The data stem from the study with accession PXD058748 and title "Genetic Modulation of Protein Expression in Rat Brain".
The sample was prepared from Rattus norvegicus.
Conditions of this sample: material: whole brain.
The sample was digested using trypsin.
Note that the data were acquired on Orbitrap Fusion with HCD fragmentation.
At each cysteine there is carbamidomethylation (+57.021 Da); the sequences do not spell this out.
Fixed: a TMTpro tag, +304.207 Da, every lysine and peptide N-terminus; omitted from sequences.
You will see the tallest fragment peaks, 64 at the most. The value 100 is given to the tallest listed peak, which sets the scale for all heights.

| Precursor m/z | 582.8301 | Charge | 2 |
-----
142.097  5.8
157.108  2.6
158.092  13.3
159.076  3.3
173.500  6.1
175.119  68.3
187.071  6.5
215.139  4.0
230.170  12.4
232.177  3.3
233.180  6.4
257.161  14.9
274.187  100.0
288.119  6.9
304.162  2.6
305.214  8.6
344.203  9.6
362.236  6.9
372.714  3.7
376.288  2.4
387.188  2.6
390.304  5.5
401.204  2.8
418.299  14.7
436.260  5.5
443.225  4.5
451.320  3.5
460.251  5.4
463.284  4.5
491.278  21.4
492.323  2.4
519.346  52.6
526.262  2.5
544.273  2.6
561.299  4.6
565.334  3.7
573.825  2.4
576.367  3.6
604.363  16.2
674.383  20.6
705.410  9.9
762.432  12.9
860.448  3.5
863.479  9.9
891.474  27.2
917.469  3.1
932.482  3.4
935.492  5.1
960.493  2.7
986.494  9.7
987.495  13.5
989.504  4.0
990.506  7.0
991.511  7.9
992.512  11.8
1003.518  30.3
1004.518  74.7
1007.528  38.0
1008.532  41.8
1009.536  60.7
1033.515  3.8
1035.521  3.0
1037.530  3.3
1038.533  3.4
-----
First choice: GEITGEVR
Est. probability: 0.60
Competing matches: GELTGEVR (0.40)
Fragment assignments, assuming the first: 157.108 y1-18; 158.092 y1-17; 175.119 y1; 257.161 y2-17; 274.187 y2; 288.119 internal TGE; 305.214 cleaved tag; 362.236 b1; 387.188 internal TGEV; 401.204 internal EITG; 443.225 y4-17; 460.251 y4; 463.284 a2; 491.278 b2; 544.273 y5-17; 561.299 y5; 573.825 p-18^2; 576.367 a3; 604.363 b3; 674.383 y6; 705.410 b4; 762.432 b5; 863.479 a6; 891.474 b6